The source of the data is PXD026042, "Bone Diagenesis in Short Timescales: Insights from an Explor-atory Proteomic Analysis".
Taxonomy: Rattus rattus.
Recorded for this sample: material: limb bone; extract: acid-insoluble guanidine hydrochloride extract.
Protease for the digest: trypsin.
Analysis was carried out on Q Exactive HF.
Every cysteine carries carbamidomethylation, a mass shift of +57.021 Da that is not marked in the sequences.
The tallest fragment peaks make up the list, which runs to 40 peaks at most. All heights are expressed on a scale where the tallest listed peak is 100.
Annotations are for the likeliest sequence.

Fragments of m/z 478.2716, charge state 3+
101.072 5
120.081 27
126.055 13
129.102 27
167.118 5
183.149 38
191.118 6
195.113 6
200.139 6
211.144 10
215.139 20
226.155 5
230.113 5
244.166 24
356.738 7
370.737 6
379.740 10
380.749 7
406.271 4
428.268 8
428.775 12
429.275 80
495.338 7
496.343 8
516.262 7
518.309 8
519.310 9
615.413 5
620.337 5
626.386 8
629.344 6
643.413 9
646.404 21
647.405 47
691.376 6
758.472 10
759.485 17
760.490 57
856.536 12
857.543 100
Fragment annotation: 244.166 y2, 620.337 y5, 691.376 y6, 516.262 b4, 629.344 b5, 129.102 y1-H2O, 226.155 y2-H2O, 200.139 a2, 101.072 immonium Q, 120.081 immonium F
Ranked matches: {"NLKCLLAFTQPK": "probable, 90%"}
Chemical formula: C65H109N17O17S
Precursor mass error: +1.5 ppm
Cleavages seen: 5 of 11
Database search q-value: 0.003
Neutral mass: 1431.793 Da
Residues the ladder does not order: N1-C4, F8-Q10, P11-K12